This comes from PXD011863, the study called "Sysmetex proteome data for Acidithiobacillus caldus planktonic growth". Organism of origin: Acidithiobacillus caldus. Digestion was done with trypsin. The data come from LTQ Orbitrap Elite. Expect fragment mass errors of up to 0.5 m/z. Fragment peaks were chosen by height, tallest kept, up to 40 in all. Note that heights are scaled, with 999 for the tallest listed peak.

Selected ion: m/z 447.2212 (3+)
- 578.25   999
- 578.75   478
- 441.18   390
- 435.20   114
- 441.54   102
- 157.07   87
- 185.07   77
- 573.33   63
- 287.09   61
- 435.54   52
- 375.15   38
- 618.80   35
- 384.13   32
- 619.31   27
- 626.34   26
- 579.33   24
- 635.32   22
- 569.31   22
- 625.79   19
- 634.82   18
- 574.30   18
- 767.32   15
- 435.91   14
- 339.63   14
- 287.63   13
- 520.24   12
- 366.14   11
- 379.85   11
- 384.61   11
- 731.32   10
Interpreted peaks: 573.33 -> y5; 287.09 -> y5 2+; 731.32 -> y7; 578.25 -> y11 2+; 185.07 -> b2; 767.32 -> b8; 569.31 -> y11-H2O 2+; 375.15 -> b8-H2O 2+; 157.07 -> a2; 441.18 -> precursor-H2O 3+; 574.30 -> y5 isotope
Match: ALSEHASAPEAEK
Reliability: 0.90
Also possible: nothing close
Modified residues: none
Theoretical neutral mass: 1338.6416 Da
Mass error: +0.2 ppm
Intensity explained: 63%
Cleavages seen: 3 of 12
Protein: Chaperone protein DnaK (dnaK, A0A1E7YMD0)
Organism: Acidithiobacillus caldus
Neutral mass: 1338.642 Da
Stretches of unproven order: A1-L2, S3-A6, S7-A8, P9-K13